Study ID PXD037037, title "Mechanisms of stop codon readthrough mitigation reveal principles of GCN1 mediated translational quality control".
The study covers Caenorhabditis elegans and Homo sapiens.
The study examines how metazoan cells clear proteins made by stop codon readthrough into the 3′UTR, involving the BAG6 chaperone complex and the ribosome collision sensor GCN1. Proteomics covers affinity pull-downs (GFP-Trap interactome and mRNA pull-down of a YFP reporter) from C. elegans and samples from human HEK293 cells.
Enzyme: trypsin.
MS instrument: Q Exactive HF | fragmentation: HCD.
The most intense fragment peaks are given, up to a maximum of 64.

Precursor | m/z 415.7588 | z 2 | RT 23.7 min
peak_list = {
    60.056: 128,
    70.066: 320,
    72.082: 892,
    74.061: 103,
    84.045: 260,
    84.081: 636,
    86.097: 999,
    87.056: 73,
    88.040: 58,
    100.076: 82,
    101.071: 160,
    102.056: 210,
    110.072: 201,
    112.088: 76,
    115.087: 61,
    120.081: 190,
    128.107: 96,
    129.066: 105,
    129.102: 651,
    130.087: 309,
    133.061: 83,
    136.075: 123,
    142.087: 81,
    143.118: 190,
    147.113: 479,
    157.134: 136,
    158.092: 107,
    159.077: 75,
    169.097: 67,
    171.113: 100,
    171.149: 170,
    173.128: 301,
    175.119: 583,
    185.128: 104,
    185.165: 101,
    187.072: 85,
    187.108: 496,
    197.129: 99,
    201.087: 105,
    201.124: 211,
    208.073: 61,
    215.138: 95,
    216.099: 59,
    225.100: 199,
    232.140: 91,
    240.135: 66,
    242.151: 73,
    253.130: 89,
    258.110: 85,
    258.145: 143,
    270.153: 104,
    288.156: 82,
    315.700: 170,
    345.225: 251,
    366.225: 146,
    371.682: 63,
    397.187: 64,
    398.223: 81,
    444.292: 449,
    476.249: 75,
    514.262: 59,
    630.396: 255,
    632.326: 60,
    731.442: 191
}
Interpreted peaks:
72.082 immonium V
74.061 immonium T
86.097 immonium L/I
112.088 immonium R-17
158.092 y1-17
173.128 a2
175.119 y1
201.124 b2
232.140 y2
315.700 y5^2
345.225 y3
366.225 y6^2
444.292 y4
630.396 y5
731.442 y6
Proposed sequence: VTK(cm)VIGR
Confidence: 50%
Could also be: VTK(cm)VLGR, 25%